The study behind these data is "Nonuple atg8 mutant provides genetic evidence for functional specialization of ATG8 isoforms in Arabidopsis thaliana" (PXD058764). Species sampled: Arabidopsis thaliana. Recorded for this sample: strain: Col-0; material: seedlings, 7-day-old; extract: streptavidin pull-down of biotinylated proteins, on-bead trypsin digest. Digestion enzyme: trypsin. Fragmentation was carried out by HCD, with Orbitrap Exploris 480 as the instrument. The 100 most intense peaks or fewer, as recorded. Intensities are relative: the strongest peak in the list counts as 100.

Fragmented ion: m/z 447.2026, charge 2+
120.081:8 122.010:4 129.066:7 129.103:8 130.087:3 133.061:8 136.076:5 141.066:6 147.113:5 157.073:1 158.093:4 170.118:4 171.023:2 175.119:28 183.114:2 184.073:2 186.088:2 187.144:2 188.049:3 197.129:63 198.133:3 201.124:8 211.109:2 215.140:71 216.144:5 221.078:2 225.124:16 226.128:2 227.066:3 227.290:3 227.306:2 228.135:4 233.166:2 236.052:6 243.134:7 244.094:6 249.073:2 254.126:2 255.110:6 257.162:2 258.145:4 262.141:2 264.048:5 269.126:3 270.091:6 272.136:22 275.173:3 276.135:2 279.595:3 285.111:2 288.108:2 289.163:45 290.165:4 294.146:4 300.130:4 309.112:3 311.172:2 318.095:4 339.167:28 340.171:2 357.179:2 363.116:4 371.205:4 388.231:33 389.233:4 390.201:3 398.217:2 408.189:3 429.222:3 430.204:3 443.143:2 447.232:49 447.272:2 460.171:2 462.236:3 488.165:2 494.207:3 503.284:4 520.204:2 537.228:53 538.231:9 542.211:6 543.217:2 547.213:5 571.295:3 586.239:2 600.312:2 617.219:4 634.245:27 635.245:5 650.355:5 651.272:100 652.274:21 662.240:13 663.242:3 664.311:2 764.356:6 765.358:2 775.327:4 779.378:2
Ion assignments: 175.119 (y1+), 289.163 (y2+), 388.231 (y3+), 537.228 (y4+), 651.272 (y5+), 764.356 (y6+), 243.134 (b2+), 357.179 (b3+), 158.093 (y1-NH3+), 272.136 (y2-NH3+), 371.205 (y3-NH3+), 520.204 (y4-NH3+), 634.245 (y5-NH3+), 225.124 (b2-H2O+), 339.167 (b3-H2O+), 488.165 (b4-H2O+), 215.140 (a2+), 221.078 (C(mmts)V-CO internal), 228.135 (LN internal), 236.052 (NC(mmts)-CO internal), 249.073 (C(mmts)V internal), 264.048 (NC(mmts) internal), 363.116 (NC(mmts)V internal), 216.144 (a2+ 13C), 226.128 (b2-H2O+ 13C), 290.165 (y2+ 13C), 340.171 (b3-H2O+ 13C), 389.233 (y3+ 13C), 538.231 (y4+ 13C), 635.245 (y5-NH3+ 13C), 652.274 (y5+ 13C), 765.358 (y6+ 13C)
What it could be:
1. ELNC(mmts)VNR, 99%
PTMs: methylthio (MMTS) blocking on C4 | Calculated mass: 892.3895 Da | Matched intensity: 60% | Backbone bonds with an ion: 6 of 6 | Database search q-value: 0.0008 | Taxon: Arabidopsis thaliana | Order not fixed by the main ion series: none